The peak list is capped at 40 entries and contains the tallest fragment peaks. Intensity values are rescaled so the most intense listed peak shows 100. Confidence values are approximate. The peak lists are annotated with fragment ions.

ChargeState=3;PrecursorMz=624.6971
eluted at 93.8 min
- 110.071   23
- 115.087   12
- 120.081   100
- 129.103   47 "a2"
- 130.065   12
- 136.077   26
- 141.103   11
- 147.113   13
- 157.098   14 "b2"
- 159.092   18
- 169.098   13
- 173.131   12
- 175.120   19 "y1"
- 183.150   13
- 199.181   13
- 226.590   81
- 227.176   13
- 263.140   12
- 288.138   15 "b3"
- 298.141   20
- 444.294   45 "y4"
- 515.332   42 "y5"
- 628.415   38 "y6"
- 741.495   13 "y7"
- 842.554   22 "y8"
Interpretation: GVMISNESIVTLIAGVIR - 90%
Modifications: none | Molecular formula: C82H146N22O25S | Monoisotopic mass: 1871.0550 Da | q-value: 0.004 | Observed mass: 1871.069 Da

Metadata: The biological source of the sample is Arabidopsis thaliana. Thylakoid proteins reduced (TCEP), alkylated (iodoacetamide), trypsin in-solution digest, C18 desalting; nano-LC (Ultimate 3000, PepMap C18) on Orbitrap Exploris 240 with a long acetonitrile gradient; 15N metabolic labelling for turnover. Proteins were proteolysed with trypsin. Data were collected with HCD fragmentation on Orbitrap Exploris 240.